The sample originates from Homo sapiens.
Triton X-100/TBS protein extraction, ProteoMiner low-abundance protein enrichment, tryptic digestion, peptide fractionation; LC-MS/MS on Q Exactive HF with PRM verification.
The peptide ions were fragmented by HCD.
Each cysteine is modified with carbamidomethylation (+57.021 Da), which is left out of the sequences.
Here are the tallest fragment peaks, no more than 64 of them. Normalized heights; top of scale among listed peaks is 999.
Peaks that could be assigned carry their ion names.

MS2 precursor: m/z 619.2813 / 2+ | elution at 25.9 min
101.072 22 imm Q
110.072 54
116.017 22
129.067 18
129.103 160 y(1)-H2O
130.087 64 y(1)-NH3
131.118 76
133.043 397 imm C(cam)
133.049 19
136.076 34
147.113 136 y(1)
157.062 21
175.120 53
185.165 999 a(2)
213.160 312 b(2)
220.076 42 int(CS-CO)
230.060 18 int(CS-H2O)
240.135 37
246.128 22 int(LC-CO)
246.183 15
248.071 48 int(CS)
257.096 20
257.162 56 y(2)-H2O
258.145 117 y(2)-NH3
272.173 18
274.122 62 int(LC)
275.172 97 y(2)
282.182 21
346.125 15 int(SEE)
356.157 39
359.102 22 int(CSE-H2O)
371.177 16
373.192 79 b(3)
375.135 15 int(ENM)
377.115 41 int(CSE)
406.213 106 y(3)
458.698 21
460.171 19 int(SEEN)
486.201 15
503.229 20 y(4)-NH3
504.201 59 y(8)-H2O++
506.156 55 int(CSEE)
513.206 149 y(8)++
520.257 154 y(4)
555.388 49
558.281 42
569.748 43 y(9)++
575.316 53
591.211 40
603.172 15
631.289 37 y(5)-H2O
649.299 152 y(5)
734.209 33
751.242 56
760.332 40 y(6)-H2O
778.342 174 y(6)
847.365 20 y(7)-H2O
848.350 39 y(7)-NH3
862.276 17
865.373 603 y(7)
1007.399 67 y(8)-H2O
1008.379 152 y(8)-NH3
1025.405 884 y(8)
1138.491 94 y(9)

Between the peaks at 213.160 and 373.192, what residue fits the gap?
Gap 160.032: cysteine (C) with carbamidomethylation, residue mass 160.031.

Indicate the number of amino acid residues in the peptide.
Its length is 10 residues.

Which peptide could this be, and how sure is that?
VLCSEENMQK (near certain, 99%)

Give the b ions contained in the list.
b2 and b3.

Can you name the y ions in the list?
y1, y2, y3, y4, y5, y6, y7, y8 and y9.

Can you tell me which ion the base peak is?
m/z 185.165, ion a(2), the first 2 residues (VL), charge 1+, minus CO.

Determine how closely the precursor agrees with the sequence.
The theoretical value, m/z 619.2812, yields a relative error of +0.2 ppm.